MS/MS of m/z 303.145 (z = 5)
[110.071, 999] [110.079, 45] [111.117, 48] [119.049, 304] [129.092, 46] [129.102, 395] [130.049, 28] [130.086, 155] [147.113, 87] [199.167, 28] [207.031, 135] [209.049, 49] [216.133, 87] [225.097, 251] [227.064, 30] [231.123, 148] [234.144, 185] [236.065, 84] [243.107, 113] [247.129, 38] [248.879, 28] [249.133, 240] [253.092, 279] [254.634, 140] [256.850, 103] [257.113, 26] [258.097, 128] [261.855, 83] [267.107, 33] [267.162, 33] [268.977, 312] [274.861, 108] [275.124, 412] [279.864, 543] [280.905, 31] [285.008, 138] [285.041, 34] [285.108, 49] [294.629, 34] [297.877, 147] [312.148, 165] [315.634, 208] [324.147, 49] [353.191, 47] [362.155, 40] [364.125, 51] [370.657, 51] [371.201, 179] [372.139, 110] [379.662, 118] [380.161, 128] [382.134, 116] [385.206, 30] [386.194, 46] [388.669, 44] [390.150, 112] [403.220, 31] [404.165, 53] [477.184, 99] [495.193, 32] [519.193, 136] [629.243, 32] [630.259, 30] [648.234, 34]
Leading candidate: KHHEDEIDHHSK, 99%
PTMs: none
Chemical formula: C63H94N22O22
Bonds covered: 8 of 11
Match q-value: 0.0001
Neutral mass: 1510.689 Da
Residues whose order the peaks leave open: K1-H3, E4-D5
Fragment assignments:
147.11,y1
234.14,y2
371.20,y3
254.63,y4++
312.15,y5++
403.22,b3
324.15,b5++
388.67,b6++
129.10,y1-H2O
130.09,y1-NH3
216.13,y2-H2O
353.19,y3-H2O
249.13,b2-NH3
385.21,b3-H2O
386.19,b3-NH3
630.26,b5-NH3
315.63,b5-NH3++
379.66,b6-H2O++
362.16,int(HHS)
364.13,int(HED-H2O)
382.13,int(HED)
390.15,int(DHH)
404.17,int(HHE)
477.18,int(DHHS)
519.19,int(HHED)
110.07,imm H

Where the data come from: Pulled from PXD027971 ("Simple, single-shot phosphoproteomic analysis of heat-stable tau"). The study's record names Macaca mulatta and Rattus norvegicus. The protease here was trypsin. Measurements were performed with Q Exactive as the instrument.